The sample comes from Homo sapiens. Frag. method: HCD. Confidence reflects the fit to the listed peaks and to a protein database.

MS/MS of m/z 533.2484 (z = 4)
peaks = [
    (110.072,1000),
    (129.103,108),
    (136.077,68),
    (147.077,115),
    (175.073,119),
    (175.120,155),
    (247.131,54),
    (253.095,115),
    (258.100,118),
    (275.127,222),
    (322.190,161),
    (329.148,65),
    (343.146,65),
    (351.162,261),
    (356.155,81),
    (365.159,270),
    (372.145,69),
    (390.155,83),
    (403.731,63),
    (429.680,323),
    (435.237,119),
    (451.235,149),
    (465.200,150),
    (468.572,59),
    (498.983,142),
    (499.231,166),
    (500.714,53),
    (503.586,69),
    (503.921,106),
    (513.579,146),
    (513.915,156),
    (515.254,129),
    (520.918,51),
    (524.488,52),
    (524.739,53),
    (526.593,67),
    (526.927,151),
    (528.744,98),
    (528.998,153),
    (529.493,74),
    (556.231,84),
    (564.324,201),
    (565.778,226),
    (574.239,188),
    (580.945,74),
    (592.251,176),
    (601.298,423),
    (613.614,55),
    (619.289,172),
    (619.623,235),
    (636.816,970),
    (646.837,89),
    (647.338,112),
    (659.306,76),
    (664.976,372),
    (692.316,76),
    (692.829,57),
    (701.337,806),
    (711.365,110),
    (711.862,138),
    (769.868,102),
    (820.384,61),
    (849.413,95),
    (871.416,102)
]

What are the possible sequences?
HHDTTHEAATYGSMRPYR, probability 0.99

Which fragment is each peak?
175.12: y1 +R; 435.24: y3 +PY; 515.25: y8++; 565.78: y9++ +T; 601.30: y10++ +A; 636.82: y11++ +A; 701.34: y12++ +E; 769.87: y13++ +H; 513.58: y13+++; 820.38: y14++ +T; 580.95: y15+++ +T; 619.29: y16+++ +D; 664.98: y17+++ +H; 498.98: y17++++; 275.13: b2 +HH; 390.16: b3 +D; 592.25: b5 +TT; 365.16: b6++ +H; 429.68: b7++ +E; 465.20: b8++ +A; 500.71: b9++ +A; 849.41: y7-NH3; 692.83: y12-NH3++; 372.15: b3-H2O; 574.24: b5-H2O; 356.16: b6-H2O++; 247.13: a2; 528.74: precursor-H2O++++; 253.10: int. HD; 110.07: H immonium; 136.08: Y immonium; 499.23: y17++++ isotope; 513.92: y13+++ isotope; 529.00: precursor-H2O++++ isotope; 619.62: y16+++ isotope